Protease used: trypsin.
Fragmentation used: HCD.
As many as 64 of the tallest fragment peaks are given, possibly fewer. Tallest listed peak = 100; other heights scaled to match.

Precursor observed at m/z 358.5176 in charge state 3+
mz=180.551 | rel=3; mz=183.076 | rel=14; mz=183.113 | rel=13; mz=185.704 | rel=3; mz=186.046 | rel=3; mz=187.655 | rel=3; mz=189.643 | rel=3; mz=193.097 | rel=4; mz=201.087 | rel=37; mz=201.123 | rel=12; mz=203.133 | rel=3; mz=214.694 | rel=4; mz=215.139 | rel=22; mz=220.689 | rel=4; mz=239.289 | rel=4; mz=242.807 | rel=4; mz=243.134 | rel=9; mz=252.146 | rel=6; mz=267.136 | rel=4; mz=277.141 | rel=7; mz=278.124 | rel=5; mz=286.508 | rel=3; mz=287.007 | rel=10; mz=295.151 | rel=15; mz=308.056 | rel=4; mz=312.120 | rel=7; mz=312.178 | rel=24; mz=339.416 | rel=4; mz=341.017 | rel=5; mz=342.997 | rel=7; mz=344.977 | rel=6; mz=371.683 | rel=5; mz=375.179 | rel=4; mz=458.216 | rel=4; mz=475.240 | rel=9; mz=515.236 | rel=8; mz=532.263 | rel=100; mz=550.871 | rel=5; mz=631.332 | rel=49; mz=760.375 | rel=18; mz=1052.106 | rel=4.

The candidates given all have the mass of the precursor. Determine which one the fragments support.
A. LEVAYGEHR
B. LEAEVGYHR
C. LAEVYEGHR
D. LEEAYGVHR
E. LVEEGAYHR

B, sequence LEAEVGYHR.

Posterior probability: 99%
Fragment ions: 532.263 y4, 631.332 y5, 201.087 internal EA, 312.178 y2, 215.139 a2, 760.375 y6, 295.151 y2-NH3, 183.076 internal EA-H2O, 475.240 y3, 243.134 b2, 515.236 y4-NH3, 371.683 y6-H2O++, 458.216 y3-NH3